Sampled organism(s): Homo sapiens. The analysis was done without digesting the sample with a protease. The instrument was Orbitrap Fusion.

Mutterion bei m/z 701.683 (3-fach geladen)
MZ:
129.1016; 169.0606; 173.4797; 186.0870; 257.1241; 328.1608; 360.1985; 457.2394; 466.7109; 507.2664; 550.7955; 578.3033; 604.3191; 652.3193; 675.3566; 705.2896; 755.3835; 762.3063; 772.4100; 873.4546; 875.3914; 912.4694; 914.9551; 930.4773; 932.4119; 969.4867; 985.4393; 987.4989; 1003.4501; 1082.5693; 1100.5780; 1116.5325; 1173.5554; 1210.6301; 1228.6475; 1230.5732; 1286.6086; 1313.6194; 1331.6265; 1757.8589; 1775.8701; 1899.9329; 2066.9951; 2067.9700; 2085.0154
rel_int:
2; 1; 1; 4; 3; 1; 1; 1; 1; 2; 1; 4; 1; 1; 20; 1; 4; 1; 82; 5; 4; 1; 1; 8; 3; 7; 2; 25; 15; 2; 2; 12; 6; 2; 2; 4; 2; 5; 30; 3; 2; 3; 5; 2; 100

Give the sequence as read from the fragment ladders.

Precursor m/z 701.683 at 3+ works out to 2102.027 Da neutral mass.

y ladder, starting at 19.018 for water plus a proton, read from the C-terminus:
y ion 360.1985: +341.1807 = a gap that this step does not resolve
y ion 507.2664: +147.0679 = F
y ion 578.3033: +71.0369 = A
y ion 675.3566: +97.0533 = P
y ion 772.4100: +97.0534 = P
y ion 873.4546: +101.0446 = T
y ion 930.4773: +57.0227 = G
y ion 987.4989: +57.0216 = G
y ion 1100.5780: +113.0791 = L/I
y ion 1228.6475: +128.0695 = a gap, perhaps Q, or A + G
y ion 1775.8701: +547.2226 = a gap that this step does not resolve
From the end of the y ladder to the whole peptide (MH+): 327.16 = a gap that this step does not resolve

b ladder, starting at 1.007 for a proton, read from the N-terminus:
b2 186.0870: +185.0797 = a gap, perhaps A + N, or G + Q
b3 257.1241: +71.0371 = A
b4 328.1608: +71.0367 = A
b ion 705.2896: +377.1288 = a gap that this step does not resolve
b ion 762.3063: +57.0167 = G
b ion 875.3914: +113.0851 = L/I
b ion 932.4119: +57.0205 = G
b ion 1003.4501: +71.0382 = A
b ion 1116.5325: +113.0824 = L/I
b ion 1173.5554: +57.0229 = G
b ion 1230.5732: +57.0178 = G
b ion 1331.6265: +101.0533 = T

Reading, N- to C-terminus: {185.0797}AA{377.1288}GLGALGGTPPAF{341.1807} (unresolved stretches are given as masses). Mass does not tell L from I, so L stands for either.

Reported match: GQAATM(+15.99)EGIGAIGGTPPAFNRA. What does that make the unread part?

GQ weighs 185.080, for the gap of 185.0797.
TM(+15.99)E weighs 377.126, for the gap of 377.1288.
NRA weighs 341.181, for the gap of 341.1807.
Total: 2102.021 Da calculated, 2102.027 Da from the precursor.

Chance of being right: 99%
Ions assigned: 169.0606 b2-NH3; 186.0870 b2; 257.1241 b3; 328.1608 b4; 360.1985 y3; 507.2664 y4; 550.7955 y11^2+; 578.3033 y5; 675.3566 y6; 705.2896 b7; 755.3835 y7-NH3; 762.3063 b8; 772.4100 y7; 873.4546 y8; 875.3914 b9; 912.4694 y9-H2O; 914.9551 y19-H2O^2+; 930.4773 y9; 932.4119 b10; 969.4867 y10-H2O; 985.4393 b11-H2O; 987.4989 y10; 1003.4501 b11; 1082.5693 y11-H2O; 1100.5780 y11; 1116.5325 b12; 1173.5554 b13; 1210.6301 y13-H2O; 1228.6475 y13; 1230.5732 b14; 1313.6194 b15-H2O; 1331.6265 b15; 1757.8589 y18-H2O; 1775.8701 y18; 1899.9329 y20-H2O